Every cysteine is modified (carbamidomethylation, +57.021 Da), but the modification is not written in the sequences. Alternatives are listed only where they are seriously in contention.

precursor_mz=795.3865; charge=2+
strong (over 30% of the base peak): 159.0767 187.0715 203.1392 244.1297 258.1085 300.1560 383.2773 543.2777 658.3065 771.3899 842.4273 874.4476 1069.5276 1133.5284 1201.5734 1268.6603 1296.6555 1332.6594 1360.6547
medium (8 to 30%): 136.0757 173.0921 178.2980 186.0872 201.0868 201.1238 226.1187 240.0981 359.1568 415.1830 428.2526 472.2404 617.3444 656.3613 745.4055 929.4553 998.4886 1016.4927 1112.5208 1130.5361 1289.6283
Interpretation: DALDKDLASSNAGEAL (prob. 0.99)
Modified residues: none | Monoisotopic mass: 1588.7580 Da | Mass error: +0.3 ppm | Share of listed intensity explained: 65% | Backbone bonds with an ion: 12 of 15 | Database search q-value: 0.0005 | Protein: 5'-AMP-activated protein kinase subunit beta-1 (aakb-1, Q9XUY2) | Residues: 147-162 | Species: Caenorhabditis elegans | Residues the ladder does not order: D1-A2, G13-E14, A15-L16
Matched peaks: 203.1392 = y2, 187.0715 = b2, 300.1560 = b3, 415.1830 = b4, 543.2777 = b5, 658.3065 = b6, 771.3899 = b7, 842.4273 = b8, 929.4553 = b9, 1016.4927 = b10, 1130.5361 = b11, 1201.5734 = b12, 998.4886 = b10-H2O, 1112.5208 = b11-H2O, 159.0767 = a2, 173.0921 = int(EA-CO), 186.0872 = int(NA), 201.0868 = int(EA), 240.0981 = int(AGE-H2O), 244.1297 = int(DK), 258.1085 = int(AGE), 359.1568 = int(DKD), 428.2526 = int(ALDK), 472.2404 = int(LDKD)

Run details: The sample was prepared from Caenorhabditis elegans. Sample conditions: strain: syp-4::ha(ie29); gfp::cosa-1(meIs8); genotype: HA-tagged SYP-4, GFP-tagged COSA-1; material: meiotic nuclei from germline; time: young adult (48 hours after L1); medium: peptone-enriched nematode growth medium with E. coli OP50; treatment: bait: anti-HA antibody (SYP-4::HA); extract: anti-HA immunoprecipitation, in-gel digestion. Enzyme: chymotrypsin.